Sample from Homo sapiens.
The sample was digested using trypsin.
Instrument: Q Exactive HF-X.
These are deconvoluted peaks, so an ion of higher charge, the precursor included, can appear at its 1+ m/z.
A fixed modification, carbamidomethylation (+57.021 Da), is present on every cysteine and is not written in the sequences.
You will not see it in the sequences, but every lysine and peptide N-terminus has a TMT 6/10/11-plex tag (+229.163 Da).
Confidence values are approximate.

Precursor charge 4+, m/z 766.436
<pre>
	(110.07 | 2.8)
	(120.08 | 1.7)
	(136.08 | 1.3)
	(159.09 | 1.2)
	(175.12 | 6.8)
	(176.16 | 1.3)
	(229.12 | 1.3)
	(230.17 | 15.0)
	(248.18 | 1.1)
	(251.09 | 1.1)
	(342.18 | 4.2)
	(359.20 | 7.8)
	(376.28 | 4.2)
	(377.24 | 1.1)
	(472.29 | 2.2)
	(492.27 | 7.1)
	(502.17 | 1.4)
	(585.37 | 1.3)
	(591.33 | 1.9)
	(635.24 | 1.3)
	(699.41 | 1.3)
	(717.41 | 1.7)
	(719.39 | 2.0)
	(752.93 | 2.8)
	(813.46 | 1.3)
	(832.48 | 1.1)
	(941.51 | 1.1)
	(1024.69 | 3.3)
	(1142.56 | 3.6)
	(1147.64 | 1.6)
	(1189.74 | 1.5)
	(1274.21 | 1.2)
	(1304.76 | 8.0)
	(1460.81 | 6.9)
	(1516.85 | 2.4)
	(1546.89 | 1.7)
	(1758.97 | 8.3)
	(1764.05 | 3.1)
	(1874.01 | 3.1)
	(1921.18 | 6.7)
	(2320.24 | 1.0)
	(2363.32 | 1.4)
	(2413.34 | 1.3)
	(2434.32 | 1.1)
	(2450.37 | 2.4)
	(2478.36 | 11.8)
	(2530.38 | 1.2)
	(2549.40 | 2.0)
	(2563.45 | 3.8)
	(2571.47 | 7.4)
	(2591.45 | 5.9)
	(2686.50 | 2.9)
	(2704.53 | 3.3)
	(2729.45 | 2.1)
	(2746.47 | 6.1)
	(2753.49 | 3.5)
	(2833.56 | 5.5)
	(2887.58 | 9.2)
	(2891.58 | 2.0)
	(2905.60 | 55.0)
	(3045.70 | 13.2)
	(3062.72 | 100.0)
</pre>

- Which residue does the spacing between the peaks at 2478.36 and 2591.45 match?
  Gap 113.09: leucine or isoleucine (L/I), residue mass 113.08.

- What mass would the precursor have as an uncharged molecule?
  First m/z − 1.00728, then × 4: 3061.715 Da.

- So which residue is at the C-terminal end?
  The residue is arginine (R).

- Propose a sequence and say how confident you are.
  FDVQLKDLEKW[+31.9898]QNNLLPSR (good)

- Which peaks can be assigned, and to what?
  175.12 [y1] | 359.20 [y3] | 472.29 [y4] | 585.37 [y5] | 699.41 [y6] | 813.46 [y7] | 941.51 [y8] | 1516.85 [y10] | 1758.97 [y12] | 1874.01 [y13] | 2571.47 [y17] | 2686.50 [y18] | 377.24 [b1] | 492.27 [b2] | 591.33 [b3] | 719.39 [b4] | 832.48 [b5] | 1189.74 [b6] | 1304.76 [b7] | 1546.89 [b9] | 2478.36 [b14] | 2591.45 [b15] | 2704.53 [b16] | 342.18 [y3-NH3] | 1142.56 [y9-NH3] | 2450.37 [a14] | 2563.45 [a15] | 3062.72 [parent] | 120.08 [imm(F)] | 159.09 [imm(W)] | 230.17 [cleaved tag]

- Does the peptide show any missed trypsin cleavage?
  2, namely after K6 and K10.

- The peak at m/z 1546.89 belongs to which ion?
  The peak at m/z 1546.89 is the ion b9, which here means the first 9 residues (FDVQLKDLE), charge 1+.

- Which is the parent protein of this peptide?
  Small ribosomal subunit protein uS8 (RPS15A, P62244), residues 79 to 97.